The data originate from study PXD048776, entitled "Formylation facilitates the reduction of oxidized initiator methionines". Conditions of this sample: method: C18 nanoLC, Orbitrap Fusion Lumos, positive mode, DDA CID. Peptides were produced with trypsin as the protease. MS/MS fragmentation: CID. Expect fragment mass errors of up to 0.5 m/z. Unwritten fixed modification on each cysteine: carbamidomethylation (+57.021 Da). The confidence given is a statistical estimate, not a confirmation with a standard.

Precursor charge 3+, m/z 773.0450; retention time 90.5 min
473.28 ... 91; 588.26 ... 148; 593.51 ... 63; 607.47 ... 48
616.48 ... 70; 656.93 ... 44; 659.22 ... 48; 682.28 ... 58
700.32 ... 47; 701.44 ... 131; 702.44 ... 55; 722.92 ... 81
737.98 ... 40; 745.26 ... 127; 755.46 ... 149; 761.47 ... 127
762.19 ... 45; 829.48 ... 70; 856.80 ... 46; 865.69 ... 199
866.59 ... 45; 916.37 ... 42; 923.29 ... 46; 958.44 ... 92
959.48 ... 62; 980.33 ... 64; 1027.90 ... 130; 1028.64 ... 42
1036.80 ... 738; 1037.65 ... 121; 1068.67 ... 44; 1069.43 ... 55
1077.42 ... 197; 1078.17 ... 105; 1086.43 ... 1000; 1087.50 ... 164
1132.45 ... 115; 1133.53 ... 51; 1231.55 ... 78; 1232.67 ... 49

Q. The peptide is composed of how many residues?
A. 20 residues in total.

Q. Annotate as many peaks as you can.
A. y9 or b19^2+ 1086.43; b18^2+ 1036.80; b15^2+ or y15^2+ 865.69; y5 588.26; y6 701.44; b18-18^2+ or b18-17^2+ 1027.90; b13^2+ 745.26; b10 1132.45; y8 958.44; y4 473.28; b11 1231.55; b11^2+ 616.48; y7 829.48; y10^2+ 593.51; y8 isotope 959.48; b6-18 682.28; y6 isotope 702.44; y9-17 1069.43; b10 isotope 1133.53; b11 isotope 1232.67; b6 700.32; b8 916.37

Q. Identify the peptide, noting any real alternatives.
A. EPVM(ox)NLSESEVQEQLDNLVK, confident, 99%